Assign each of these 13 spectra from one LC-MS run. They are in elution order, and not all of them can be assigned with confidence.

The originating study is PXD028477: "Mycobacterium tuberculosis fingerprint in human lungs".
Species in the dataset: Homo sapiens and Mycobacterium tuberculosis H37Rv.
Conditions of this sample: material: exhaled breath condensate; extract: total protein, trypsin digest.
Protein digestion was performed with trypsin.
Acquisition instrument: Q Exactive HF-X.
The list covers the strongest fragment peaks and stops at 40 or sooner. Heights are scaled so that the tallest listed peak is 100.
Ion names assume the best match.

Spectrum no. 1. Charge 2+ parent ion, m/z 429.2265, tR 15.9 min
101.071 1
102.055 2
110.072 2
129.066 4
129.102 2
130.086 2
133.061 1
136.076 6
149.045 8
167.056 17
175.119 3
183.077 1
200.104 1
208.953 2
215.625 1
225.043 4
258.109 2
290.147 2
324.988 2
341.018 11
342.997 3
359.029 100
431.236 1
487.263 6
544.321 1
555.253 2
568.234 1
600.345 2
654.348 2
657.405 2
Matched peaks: a2 101.07, immonium E 102.06, b2 129.07, y1 175.12, y4 2+ 215.63, b3 258.11, y5 487.26, y6 600.35
Best hit: GAEIGPGTR
Estimated probability: 85%
Theoretical neutral mass: 856.4403 Da

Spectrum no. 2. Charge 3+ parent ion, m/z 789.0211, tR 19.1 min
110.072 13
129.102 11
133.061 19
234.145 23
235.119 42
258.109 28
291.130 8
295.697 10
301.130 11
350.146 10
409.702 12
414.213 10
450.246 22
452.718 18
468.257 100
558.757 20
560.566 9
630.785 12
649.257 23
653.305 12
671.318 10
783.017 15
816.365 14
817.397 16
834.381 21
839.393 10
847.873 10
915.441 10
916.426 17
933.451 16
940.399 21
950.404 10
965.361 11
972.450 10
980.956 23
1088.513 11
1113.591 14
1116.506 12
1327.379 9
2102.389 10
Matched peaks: immonium H 110.07, y1-H2O 129.10, y2 234.15, int PH 235.12, b2 258.11, int YH 301.13, int PHD 350.15, int IYH 414.21, y4-H2O 450.25, y8 2+ 452.72, y4 468.26, y10 2+ 558.76, y12 2+ 630.79, int PDSPHD 649.26, b5-H2O 653.31, b5 671.32, precursor-H2O 3+ 783.02, b6-H2O 816.37, y7 817.40, b6 834.38, y16 2+ 847.87, b7-H2O 915.44, b7-NH3 916.43, b7 933.45, b17-H2O 2+ 940.40, b8-H2O 972.45, y10 1116.51
Best hit: EQIYHYVGN[+0.9840]GSPDSPHDPHSK
Estimated probability: 90%
Theoretical neutral mass: 2364.0407 Da
Protein's organism: Mycobacterium tuberculosis

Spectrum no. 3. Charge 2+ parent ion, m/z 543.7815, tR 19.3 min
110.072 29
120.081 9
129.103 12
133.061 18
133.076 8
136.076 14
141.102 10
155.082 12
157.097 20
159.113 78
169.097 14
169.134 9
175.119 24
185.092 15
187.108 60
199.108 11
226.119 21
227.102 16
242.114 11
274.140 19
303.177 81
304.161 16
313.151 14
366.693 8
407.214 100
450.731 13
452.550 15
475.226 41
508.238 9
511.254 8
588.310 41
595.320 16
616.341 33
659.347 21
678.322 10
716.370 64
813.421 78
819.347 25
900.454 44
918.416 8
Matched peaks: int PG 155.08, int SP-CO 157.10, a2 159.11, b2-H2O 169.10, y1 175.12, int SP 185.09, b2 187.11, int PGA 226.12, int SPG 242.11, b3 274.14, y2 303.18, int SPGA 313.15, y8 2+ 407.21, y9 2+ 450.73, y4 475.23, int PGALGD 511.25, y5 588.31, y6 659.35, y7 716.37, y8 813.42, y9 900.45
Best hit: SVSPGALGDQR
Estimated probability: 99%
Theoretical neutral mass: 1085.5465 Da
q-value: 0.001
Protein's organism: Mycobacterium tuberculosis
Specificity: one end was not made by the enzyme

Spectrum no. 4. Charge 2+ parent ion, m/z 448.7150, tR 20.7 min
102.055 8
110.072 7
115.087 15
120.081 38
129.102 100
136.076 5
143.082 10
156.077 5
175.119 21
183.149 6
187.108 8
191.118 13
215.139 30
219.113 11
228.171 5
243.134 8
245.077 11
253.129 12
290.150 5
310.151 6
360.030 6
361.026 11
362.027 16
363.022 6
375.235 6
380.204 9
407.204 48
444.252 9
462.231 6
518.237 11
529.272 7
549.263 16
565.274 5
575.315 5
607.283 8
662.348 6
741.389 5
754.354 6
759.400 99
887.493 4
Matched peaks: immonium E 102.06, immonium H 110.07, a2 115.09, immonium F 120.08, b2 143.08, y1 156.08, y2 253.13, b3 290.15, y3 310.15, y4 407.20, y5-H2O 518.24, y6 607.28, y7 754.35
Best hit: AAFAEPGPH
Estimated probability: 99%
Theoretical neutral mass: 895.4188 Da
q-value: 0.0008
Protein's organism: Mycobacterium tuberculosis
Specificity: one end was not made by the enzyme

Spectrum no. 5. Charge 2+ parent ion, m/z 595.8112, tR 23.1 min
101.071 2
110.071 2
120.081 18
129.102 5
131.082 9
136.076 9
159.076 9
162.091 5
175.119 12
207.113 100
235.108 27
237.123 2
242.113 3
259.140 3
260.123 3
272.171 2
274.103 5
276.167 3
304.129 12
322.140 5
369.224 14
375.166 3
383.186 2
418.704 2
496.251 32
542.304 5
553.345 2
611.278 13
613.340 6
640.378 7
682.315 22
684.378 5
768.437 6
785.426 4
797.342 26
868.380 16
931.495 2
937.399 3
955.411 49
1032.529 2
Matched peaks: immonium Q 101.07, a2 131.08, immonium Y 136.08, b2 159.08, y1 175.12, b3-H2O 242.11, b3 260.12, y2 272.17, y3 369.22, y5 553.35, y6 640.38, y7 768.44, y8 931.50
Best hit: SATYQSAIPPR
Estimated probability: 99%
Theoretical neutral mass: 1189.6091 Da
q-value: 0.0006
Protein's organism: Mycobacterium tuberculosis
Specificity: one end was not made by the enzyme

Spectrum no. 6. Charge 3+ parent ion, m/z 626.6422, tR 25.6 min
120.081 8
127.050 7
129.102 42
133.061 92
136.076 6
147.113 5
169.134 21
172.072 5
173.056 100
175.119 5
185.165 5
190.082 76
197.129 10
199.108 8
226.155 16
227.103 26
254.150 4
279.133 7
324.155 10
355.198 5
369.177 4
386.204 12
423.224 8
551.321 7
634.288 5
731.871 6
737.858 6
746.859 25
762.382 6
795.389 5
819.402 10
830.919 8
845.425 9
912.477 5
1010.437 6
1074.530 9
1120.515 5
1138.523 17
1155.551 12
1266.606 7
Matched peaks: immonium F 120.08, y1 133.06, immonium Y 136.08, int PV-CO 169.13, y2-H2O 172.07, y2-NH3 173.06, y2 190.08, int PV 197.13, int PE-CO 199.11, b2 226.16, int PE 227.10, int PVG 254.15, int PEP 324.16, int KPE 355.20, y4-NH3 369.18, y4 386.20, int PEPV 423.22, int PPYFE 634.29, b13-H2O 2+ 737.86, b13 2+ 746.86, b6 762.38, b14 2+ 795.39, b7 819.40, y9 912.48, b10-CH4SO 1074.53, b10-H2O 1120.52, b10 1138.52
Best hit: KPPYFEGM[+15.9949]TAKPEPVGN
Estimated probability: 99%
Theoretical neutral mass: 1876.9029 Da
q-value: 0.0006
Protein's organism: Mycobacterium tuberculosis
Specificity: one end was not made by the enzyme

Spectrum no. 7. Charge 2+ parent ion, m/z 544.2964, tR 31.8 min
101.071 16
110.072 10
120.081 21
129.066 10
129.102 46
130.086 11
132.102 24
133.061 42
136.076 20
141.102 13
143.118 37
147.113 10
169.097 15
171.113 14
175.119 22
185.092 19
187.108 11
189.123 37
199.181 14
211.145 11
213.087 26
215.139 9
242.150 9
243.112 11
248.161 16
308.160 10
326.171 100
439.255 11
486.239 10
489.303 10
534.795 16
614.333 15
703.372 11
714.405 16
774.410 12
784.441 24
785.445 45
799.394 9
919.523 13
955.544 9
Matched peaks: a2 101.07, b2 129.07, y1 175.12, y6-NH3 2+ 308.16, precursor-H2O 2+ 534.80, y6-H2O 614.33, y7 703.37, y8 774.41
Best hit: AGALAAAIDGTR picked at isotope +1
Estimated probability: 45%

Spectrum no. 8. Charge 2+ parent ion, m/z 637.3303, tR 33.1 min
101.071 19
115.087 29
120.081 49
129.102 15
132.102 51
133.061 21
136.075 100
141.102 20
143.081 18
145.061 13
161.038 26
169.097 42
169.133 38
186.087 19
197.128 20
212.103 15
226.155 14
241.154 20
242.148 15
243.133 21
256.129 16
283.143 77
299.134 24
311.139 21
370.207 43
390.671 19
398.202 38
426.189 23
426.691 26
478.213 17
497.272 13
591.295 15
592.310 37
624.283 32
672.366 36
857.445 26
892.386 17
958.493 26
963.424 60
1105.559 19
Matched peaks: immonium Q 101.07, immonium F 120.08, a2 141.10, b2 169.10, y6 672.37, y8 857.45, y9 958.49, y10 1105.56
Best hit: PAFTGQPTDALR
Estimated probability: 85%
Theoretical neutral mass: 1272.6463 Da
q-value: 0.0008
Protein's organism: Mycobacterium tuberculosis

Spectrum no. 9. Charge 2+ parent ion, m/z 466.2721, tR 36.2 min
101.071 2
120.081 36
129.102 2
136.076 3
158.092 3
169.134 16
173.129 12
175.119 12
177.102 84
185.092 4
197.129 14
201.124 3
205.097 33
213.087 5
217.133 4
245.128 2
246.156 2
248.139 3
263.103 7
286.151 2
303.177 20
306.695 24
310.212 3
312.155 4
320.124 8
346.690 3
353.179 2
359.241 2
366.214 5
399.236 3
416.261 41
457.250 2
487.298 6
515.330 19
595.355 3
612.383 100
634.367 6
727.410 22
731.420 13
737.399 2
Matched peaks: immonium Q 101.07, immonium F 120.08, y1-NH3 158.09, a2 173.13, y1 175.12, b2 201.12, y2 246.16, y3 359.24, y6 2+ 366.21, y4 487.30, y5 634.37, y6 731.42
Best hit: TVPFQIAR
Estimated probability: 95%
Theoretical neutral mass: 930.5287 Da
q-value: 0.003
Protein's organism: Mycobacterium tuberculosis
Specificity: one end was not made by the enzyme

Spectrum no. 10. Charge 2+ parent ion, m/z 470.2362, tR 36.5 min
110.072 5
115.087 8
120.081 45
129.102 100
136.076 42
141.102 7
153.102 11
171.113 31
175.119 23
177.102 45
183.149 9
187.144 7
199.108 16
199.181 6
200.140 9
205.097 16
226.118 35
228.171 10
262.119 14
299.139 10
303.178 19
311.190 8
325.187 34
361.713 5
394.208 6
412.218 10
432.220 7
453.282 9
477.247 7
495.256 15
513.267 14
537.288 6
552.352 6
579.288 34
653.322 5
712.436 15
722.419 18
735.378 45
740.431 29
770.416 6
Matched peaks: immonium F 120.08, y1 175.12, a2 177.10, b2 205.10, b3 262.12, y2 303.18, y3 432.22, y4 579.29, y6 735.38
Best hit: GFGVFEQR
Estimated probability: 99%
Theoretical neutral mass: 938.4610 Da
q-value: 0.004
Protein's organism: Mycobacterium tuberculosis
Specificity: one end was not made by the enzyme

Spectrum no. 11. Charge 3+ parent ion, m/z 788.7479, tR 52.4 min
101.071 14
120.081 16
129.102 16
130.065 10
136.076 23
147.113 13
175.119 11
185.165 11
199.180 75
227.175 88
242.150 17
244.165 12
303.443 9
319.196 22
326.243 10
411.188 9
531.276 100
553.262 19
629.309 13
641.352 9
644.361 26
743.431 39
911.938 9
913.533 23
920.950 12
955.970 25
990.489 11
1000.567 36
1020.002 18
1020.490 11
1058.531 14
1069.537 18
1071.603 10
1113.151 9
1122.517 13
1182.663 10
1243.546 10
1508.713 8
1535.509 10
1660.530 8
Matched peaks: immonium Q 101.07, y1-H2O 129.10, y1 147.11, a2 199.18, b2 227.18, y3 319.20, b3 326.24, y5 531.28, y6 644.36, y7 743.43, y18-NH3 2+ 911.94, y9 913.53, y19 2+ 955.97, b9 990.49, y10 1000.57, y20 2+ 1020.00, y21 2+ 1069.54, y11 1071.60, b15 1508.71
Best hit: ILVQANEAETTTASGLVIPDTAK with a sodium ion in place of a proton (+21.982 Da) (unlocalised)
Estimated probability: 90%
Protein's organism: Mycobacterium tuberculosis

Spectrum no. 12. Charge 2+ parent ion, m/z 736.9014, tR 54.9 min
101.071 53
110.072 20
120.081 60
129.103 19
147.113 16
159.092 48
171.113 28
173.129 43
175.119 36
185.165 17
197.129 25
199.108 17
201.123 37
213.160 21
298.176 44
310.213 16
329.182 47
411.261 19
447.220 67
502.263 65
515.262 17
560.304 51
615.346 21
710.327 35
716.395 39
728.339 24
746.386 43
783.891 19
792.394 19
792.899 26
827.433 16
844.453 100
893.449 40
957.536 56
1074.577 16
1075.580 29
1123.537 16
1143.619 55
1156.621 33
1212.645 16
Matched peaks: immonium Q 101.07, immonium W 159.09, int PT-CO 171.11, a2 173.13, y1 175.12, int PT 199.11, b2 201.12, b3 329.18, y4 502.26, b4 515.26, y5 615.35, y6 716.40, y7-NH3 827.43, y7 844.45, y8 957.54, y9 1143.62
Best hit: SLQWIQTLPTER picked at isotope +1
Estimated probability: 99%
Theoretical neutral mass: 1470.7831 Da
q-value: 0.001
Protein's organism: Mycobacterium tuberculosis

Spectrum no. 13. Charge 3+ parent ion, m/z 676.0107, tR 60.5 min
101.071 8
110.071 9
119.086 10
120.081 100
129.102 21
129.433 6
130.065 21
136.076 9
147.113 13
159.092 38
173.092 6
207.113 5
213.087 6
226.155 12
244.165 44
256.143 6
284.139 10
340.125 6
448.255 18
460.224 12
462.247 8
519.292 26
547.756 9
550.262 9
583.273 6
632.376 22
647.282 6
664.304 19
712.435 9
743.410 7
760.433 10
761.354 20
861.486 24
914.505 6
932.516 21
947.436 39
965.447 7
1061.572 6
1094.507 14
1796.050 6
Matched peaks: immonium Q 101.07, immonium H 110.07, immonium F 120.08, y1-H2O 129.10, y1 147.11, immonium W 159.09, int AT 173.09, int DP 213.09, y2-H2O 226.16, y2 244.17, int PW-CO 256.14, int PW 284.14, int HSD 340.13, y4 448.26, b4 462.25, y5 519.29, b9 2+ 547.76, int PLHSD 550.26, b10 2+ 583.27, y6 632.38, b6-NH3 647.28, b6 664.30, y7-NH3 743.41, y7 760.43, b7 761.35, y8 861.49, y9-H2O 914.51, y9 932.52, b8 947.44, y10-H2O 1061.57, b9 1094.51
Best hit: NPLHSDPWFATQLAGFPK
Estimated probability: 99%
Theoretical neutral mass: 2025.0108 Da
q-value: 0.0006
Protein's organism: Mycobacterium tuberculosis